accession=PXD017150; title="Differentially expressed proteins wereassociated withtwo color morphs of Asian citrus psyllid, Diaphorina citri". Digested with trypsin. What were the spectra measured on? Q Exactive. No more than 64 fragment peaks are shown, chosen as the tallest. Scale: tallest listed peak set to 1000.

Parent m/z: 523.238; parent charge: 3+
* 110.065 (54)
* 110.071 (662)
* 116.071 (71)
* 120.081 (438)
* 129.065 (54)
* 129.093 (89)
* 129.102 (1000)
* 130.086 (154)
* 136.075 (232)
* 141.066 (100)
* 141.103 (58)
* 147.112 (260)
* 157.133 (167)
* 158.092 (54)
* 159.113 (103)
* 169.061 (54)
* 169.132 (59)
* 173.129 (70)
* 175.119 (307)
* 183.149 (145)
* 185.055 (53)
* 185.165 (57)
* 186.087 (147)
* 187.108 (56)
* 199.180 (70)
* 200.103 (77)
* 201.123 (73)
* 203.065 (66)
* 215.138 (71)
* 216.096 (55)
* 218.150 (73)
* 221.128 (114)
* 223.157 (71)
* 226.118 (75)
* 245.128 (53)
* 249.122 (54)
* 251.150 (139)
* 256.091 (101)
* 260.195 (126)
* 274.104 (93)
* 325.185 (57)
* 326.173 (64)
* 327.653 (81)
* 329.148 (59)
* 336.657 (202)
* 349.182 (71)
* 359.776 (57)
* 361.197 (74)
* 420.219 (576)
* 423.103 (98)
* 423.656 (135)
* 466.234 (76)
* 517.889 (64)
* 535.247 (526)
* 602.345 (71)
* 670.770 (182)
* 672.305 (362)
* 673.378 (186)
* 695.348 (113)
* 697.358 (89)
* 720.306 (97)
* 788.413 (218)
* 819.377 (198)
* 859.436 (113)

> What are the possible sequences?
KVDSAC[+45.9877]VFHN[+0.9840]ASSR
Match probability: 99%

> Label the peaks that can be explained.
- 110.07: immonium H
- 120.08: immonium F
- 158.09: y1-NH3
- 175.12: y1
- 185.06: internal DS-H2O
- 203.07: internal DS
- 245.13: y2-NH3
- 256.09: internal DSA-H2O
- 274.10: internal DSA
- 325.19: b3-H2O
- 326.17: b3-NH3
- 327.65: y6-H2O++
- 336.66: y6++
- 349.18: y3
- 420.22: y4
- 423.10: internal DSAC[+45.9877]
- 535.25: y5
- 670.77: y12++
- 672.31: y6
- 720.31: y13++
- 819.38: y7

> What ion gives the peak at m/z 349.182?
The annotation at m/z 349.182 is y3, which stands for the last 3 residues (SSR), charge 1+.

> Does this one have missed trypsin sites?
The number of missed sites is 1: after K1.

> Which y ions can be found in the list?
y1, y3, y4, y5, y6, y7, y12 and y13.

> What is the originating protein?
Delta-1-pyrroline-5-carboxylate synthase (LOC103511889, A0A3Q0J2Y8), residues 661 to 674.